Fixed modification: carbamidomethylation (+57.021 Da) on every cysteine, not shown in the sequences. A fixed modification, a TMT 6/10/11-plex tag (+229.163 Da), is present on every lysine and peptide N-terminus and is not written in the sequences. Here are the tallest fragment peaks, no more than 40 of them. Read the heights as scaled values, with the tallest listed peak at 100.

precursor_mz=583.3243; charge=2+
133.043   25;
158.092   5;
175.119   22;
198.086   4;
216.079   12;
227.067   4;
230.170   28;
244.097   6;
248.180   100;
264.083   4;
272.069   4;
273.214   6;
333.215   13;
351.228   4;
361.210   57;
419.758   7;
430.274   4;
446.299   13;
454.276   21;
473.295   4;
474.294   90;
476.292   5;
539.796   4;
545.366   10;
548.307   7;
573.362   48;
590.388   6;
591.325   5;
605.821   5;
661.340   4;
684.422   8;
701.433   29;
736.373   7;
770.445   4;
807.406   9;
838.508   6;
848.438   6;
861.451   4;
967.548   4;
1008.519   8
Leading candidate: TFEEALAR
Assignment confidence: fairly confident
Modified residues: only the fixed ones
Elemental formula: C49[13C]4H85N12[15N]O16
Theoretical neutral mass: 1164.6342 Da
Matched intensity: 12%
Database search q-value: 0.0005
Species: Homo sapiens
Order taken from the database: T1-E4, L6-A7
Interpreted peaks:
230.170: tag ion
175.119: y1
807.406: b5
736.373: b4
158.092: y1-NH3
430.274: y4

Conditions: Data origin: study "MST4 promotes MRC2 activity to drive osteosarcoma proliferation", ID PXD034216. Biological source: Homo sapiens. Sample conditions: strain: SaOS-2; material: osteosarcoma cells; tmt mix: MST4 overexpression and empty vector control, three replicates each. For digestion, trypsin was used. Mass spectrometer: Orbitrap Fusion. Fragmentation method: HCD.